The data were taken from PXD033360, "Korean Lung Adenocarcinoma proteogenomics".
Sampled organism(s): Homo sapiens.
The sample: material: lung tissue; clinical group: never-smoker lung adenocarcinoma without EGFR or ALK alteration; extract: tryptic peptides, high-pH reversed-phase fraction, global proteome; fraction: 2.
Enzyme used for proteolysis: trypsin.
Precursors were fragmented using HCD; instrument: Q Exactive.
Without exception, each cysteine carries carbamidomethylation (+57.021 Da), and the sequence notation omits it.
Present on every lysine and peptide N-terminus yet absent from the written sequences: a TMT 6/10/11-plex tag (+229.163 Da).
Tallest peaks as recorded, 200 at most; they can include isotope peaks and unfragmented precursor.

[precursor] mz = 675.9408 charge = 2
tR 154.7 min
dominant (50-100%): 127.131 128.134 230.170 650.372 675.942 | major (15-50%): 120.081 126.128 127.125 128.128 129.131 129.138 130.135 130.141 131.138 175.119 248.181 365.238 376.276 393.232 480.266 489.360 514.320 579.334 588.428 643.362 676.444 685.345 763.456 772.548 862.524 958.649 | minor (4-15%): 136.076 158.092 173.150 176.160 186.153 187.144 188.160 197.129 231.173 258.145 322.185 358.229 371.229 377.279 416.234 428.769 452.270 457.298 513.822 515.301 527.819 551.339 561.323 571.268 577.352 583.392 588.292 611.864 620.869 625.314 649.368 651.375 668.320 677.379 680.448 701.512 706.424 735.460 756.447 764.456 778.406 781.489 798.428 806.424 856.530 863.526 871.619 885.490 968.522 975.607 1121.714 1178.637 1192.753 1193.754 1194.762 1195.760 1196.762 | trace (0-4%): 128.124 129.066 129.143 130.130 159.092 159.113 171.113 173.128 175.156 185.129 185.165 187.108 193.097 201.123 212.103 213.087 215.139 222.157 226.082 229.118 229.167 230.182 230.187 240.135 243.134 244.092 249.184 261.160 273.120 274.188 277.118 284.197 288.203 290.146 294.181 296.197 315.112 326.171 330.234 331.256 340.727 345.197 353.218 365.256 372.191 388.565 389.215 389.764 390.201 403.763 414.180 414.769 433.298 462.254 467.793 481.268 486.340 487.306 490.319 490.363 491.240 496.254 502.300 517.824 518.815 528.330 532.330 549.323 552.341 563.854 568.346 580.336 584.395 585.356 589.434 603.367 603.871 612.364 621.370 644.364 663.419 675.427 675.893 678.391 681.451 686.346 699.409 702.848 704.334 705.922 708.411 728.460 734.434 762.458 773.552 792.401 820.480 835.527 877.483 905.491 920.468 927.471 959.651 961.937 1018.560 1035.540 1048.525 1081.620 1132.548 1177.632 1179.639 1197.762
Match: YSVALVLK 0.99
Modifications: only the fixed ones | Monoisotopic mass: 1349.8688 Da | Explained intensity: 66% | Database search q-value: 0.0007 | Protein: COMM domain-containing protein 5 (COMMD5, Q9GZQ3) | Residues: 202-209 | Species: Homo sapiens | Observed mass: 1349.867 Da
Peak identities:
* 126.128 = tag reporter
* 127.125 = tag reporter
* 127.131 = tag reporter
* 128.124 = tag reporter
* 128.128 = tag reporter
* 128.134 = tag reporter
* 129.131 = tag reporter
* 129.138 = tag reporter
* 129.143 = tag reporter
* 130.130 = tag reporter
* 130.135 = tag reporter
* 130.141 = tag reporter
* 131.138 = tag reporter
* 136.076 = imm Y
* 159.113 = SV-CO internal
* 171.113 = VA internal
* 185.129 = AL internal
* 187.108 = SV internal
* 230.170 = tag ion
* 231.173 = tag ion M+1
* 240.135 = SVA-H2O internal
* 258.145 = SVA internal
* 284.197 = VAL internal
* 365.238 = a1
* 371.229 = SVAL internal
* 376.276 = y1
* 377.279 = y1 M+1
* 393.232 = b1
* 452.270 = a2
* 462.254 = b2-H2O
* 480.266 = b2
* 481.268 = b2 M+1
* 489.360 = y2
* 490.363 = y2 M+1
* 551.339 = a3
* 552.341 = a3 M+1
* 561.323 = b3-H2O
* 579.334 = b3
* 580.336 = b3 M+1
* 588.428 = y3
* 589.434 = y3 M+1
* 650.372 = b4
* 651.375 = b4 M+1
* 675.942 = precursor²⁺
* 676.444 = precursor²⁺ M+1
* 701.512 = y4
* 735.460 = a5
* 763.456 = b5
* 764.456 = b5 M+1
* 772.548 = y5
* 773.552 = y5 M+1
* 862.524 = b6
* 863.526 = b6 M+1
* 871.619 = y6
* 958.649 = y7
* 959.651 = y7 M+1
* 975.607 = b7